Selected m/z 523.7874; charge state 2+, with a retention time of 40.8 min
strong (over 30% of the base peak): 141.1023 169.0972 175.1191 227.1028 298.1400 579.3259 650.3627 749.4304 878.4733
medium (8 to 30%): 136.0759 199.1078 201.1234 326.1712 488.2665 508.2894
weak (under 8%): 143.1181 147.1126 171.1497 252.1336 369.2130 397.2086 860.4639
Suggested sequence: APQ(deam)VAAAYVR - confident, 99%
Mods: deamidation on Q3; Theoretical neutral mass: 1045.5556 Da; Mass error: +4.4 ppm; Backbone bonds with an ion: 7 of 9; Stretches of unproven order: A7-V9
Explained peaks: y(6) (650.3627), y(7) (749.4304), y(8) (878.4733), y(5) (579.3259), y(1) (175.1191), int PQ(deam) (227.1028), a(2) (141.1023), b(2) (169.0972), b(3) (298.1400), int PQ(deam)-CO (199.1078), Imm-Y (136.0759), y(4) (508.2894), int PQ(deam)V (326.1712), y(9) 2+ (488.2665), a(4) (369.2130), b(4) (397.2086)

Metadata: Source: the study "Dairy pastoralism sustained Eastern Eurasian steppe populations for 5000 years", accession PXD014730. Sample details: organism: Homo sapiens (ancient); material: dental calculus; extract: demineralized, SP3 protein extraction. The proteins underwent trypsin digestion. MS instrument: Q Exactive.